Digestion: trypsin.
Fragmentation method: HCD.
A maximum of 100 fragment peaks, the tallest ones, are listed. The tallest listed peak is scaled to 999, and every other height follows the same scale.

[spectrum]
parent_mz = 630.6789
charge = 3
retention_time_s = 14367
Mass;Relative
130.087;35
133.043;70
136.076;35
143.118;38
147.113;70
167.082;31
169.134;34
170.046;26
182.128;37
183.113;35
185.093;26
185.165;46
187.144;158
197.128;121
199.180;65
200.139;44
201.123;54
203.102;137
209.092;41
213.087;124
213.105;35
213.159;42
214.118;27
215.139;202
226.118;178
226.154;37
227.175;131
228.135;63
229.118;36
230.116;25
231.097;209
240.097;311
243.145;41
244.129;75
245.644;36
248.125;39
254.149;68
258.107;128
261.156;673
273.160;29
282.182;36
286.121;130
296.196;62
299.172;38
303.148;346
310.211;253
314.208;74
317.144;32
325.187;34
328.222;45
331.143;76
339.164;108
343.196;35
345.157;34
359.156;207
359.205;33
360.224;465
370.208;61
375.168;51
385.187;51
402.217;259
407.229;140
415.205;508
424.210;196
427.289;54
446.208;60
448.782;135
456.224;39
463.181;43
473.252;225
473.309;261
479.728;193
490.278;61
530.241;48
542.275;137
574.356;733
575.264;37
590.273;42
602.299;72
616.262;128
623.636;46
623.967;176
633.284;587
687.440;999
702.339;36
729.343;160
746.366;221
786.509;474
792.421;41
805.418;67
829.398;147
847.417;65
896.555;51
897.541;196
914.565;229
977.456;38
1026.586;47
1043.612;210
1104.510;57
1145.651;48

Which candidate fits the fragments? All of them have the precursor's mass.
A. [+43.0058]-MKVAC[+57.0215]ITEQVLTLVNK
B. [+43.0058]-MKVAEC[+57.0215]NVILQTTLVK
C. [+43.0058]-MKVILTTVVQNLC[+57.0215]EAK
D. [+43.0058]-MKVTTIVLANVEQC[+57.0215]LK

A, namely [+43.0058]-MKVAC[+57.0215]ITEQVLTLVNK.

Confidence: 0.99
Interpreted peaks:
mz,ion
147.113,y1+
261.156,y2+
360.224,y3+
473.309,y4+
574.356,y5+
687.440,y6+
786.509,y7+
914.565,y8+
1043.612,y9+
303.148,b2+
402.217,b3+
473.252,b4+
633.284,b5+
317.144,b5++
746.366,b6+
847.417,b7+
424.210,b7++
1104.510,b9+
602.299,b10++
130.087,y1-NH3+
243.145,y2-H2O+
244.129,y2-NH3+
343.196,y3-NH3+
896.555,y8-H2O+
897.541,y8-NH3+
448.782,y8-H2O++
1026.586,y9-NH3+
286.121,b2-NH3+
385.187,b3-NH3+
456.224,b4-NH3+
616.262,b5-NH3+
729.343,b6-NH3+
829.398,b7-H2O+
415.205,b7-H2O++
479.728,b8-H2O++
185.165,internal VL-CO
187.144,internal IT-CO
197.128,internal IT-H2O
200.139,internal QV-CO
203.102,internal TE-CO
213.087,internal TE-H2O
213.159,internal VL
214.118,internal VN
215.139,internal IT
228.135,internal QV
231.097,internal TE
240.097,internal EQ-H2O
258.107,internal EQ
296.196,internal VLT-H2O
310.211,internal LTL-H2O
314.208,internal VLT
328.222,internal LTL
331.143,internal VAC[+57.0215]
345.157,internal AC[+57.0215]I
359.156,internal TEQ
375.168,internal C[+57.0215]IT
427.289,internal VLTL
446.208,internal AC[+57.0215]IT
133.043,immonium C(cam)